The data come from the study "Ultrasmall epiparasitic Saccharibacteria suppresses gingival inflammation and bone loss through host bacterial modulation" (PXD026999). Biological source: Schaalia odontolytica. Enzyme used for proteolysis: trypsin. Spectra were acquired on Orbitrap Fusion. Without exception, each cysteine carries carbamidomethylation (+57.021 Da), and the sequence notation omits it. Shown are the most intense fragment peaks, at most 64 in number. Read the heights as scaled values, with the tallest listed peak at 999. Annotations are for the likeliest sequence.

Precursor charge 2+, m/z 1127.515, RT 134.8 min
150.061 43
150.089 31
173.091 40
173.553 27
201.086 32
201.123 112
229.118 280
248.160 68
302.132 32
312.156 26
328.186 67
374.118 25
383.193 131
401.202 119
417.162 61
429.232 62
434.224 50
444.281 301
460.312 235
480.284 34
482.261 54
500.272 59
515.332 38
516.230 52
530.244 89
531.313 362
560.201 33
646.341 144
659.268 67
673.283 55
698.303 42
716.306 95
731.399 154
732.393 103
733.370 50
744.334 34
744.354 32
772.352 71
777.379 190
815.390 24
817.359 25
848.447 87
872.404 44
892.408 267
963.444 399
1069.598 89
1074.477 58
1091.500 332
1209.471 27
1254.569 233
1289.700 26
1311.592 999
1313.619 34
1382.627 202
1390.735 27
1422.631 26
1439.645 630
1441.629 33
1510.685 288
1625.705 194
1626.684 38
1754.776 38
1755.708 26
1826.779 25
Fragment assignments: 248.16 is y2+, 444.28 is y4+, 531.31 is y5+, 646.34 is y6+, 777.38 is y7+, 892.41 is y8+, 963.44 is y9+, 1091.50 is y10+, 1254.57 is y11+, 1311.59 is y12+, 1382.63 is y13+, 1439.65 is y14+, 1510.69 is y15+, 1625.71 is y16+, 229.12 is b2+, 328.19 is b3+, 429.23 is b4+, 500.27 is b5+, 744.33 is b7+, 872.40 is b9+, 1074.48 is y10-NH3+, 1422.63 is y14-NH3+, 482.26 is b5-H2O+, 201.12 is a2+, 173.09 is TA internal, 201.09 is AE internal, 302.13 is TAE internal, 401.20 is EVTA internal, 417.16 is TAED internal
Best match: VEVTAEDAGAGYQADMDSPVTK
Estimated confidence: 99%
PTMs: none
Chemical formula: C94H148N24O38S
Share of listed intensity explained: 74%
Neutral mass: 2253.015 Da